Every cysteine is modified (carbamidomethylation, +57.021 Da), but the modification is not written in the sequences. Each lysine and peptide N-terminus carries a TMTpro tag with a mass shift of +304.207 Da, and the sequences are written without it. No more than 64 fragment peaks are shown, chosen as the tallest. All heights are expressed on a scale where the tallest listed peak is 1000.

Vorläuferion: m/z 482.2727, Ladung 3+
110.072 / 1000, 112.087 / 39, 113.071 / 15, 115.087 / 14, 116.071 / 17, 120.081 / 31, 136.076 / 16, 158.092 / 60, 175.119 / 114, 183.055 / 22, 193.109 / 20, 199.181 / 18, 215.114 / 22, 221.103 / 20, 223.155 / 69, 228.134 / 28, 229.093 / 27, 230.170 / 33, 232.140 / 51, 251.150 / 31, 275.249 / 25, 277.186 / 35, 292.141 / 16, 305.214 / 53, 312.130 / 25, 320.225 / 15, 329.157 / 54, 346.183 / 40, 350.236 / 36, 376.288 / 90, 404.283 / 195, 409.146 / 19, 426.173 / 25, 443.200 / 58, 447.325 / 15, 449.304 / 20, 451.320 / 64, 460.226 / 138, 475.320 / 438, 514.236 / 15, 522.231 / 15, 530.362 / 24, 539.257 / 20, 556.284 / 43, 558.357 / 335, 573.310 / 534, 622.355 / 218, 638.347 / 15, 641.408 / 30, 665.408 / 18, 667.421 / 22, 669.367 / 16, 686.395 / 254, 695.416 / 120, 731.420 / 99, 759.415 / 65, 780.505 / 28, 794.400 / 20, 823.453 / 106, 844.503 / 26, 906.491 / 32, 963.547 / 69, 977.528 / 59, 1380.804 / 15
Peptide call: VAM[+15.9949]HILNNGR [secure, 99%]
Mods: oxidation on M3 | Calculated mass: 1443.7941 Da | Precursor mass error: +1.5 ppm | Share of listed intensity explained: 85% | Backbone bonds with an ion: 9 of 9 | Protein: Very long-chain specific acyl-CoA dehydrogenase, mitochondrial (ACADVL, P49748) | Organism: Homo sapiens
Ions assigned:
110.072 / 1000 Imm-H, 112.087 / 39 Imm-R-17, 113.071 / 15 n/a, 115.087 / 14 n/a, 116.071 / 17 n/a, 120.081 / 31 n/a, 136.076 / 16 n/a, 158.092 / 60 y1-17, 175.119 / 114 y1, 183.055 / 22 n/a, 193.109 / 20 n/a, 199.181 / 18 n/a, 215.114 / 22 y2-17, 221.103 / 20 n/a, 223.155 / 69 internal HI-28, 228.134 / 28 internal LN, 229.093 / 27 internal NN, 230.170 / 33 n/a, 232.140 / 51 y2, 251.150 / 31 internal HI, 275.249 / 25 n/a, 277.186 / 35 n/a, 292.141 / 16 n/a, 305.214 / 53 intact tag, 312.130 / 25 n/a, 320.225 / 15 n/a, 329.157 / 54 y3-17, 346.183 / 40 y3, 350.236 / 36 n/a, 376.288 / 90 a1, 404.283 / 195 b1, 409.146 / 19 n/a, 426.173 / 25 n/a, 443.200 / 58 y4-17, 447.325 / 15 a2, 449.304 / 20 n/a, 451.320 / 64 n/a, 460.226 / 138 y4, 475.320 / 438 b2, 514.236 / 15 n/a, 522.231 / 15 n/a, 530.362 / 24 n/a, 539.257 / 20 n/a, 556.284 / 43 y5-17, 558.357 / 335 b3-64, 573.310 / 534 y5, 622.355 / 218 b3, 638.347 / 15 n/a, 641.408 / 30 n/a, 665.408 / 18 n/a, 667.421 / 22 n/a, 669.367 / 16 y6-17, 686.395 / 254 y6, 695.416 / 120 b4-64, 731.420 / 99 a4, 759.415 / 65 b4, 780.505 / 28 n/a, 794.400 / 20 n/a, 823.453 / 106 y7, 844.503 / 26 n/a, 906.491 / 32 y8-64, 963.547 / 69 n/a, 977.528 / 59 y9-64, 1380.804 / 15 n/a

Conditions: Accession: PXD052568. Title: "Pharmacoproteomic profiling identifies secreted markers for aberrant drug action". This sample is of Homo sapiens origin. Conditions of this sample: strain: HepaRG. Protein digestion was performed with trypsin.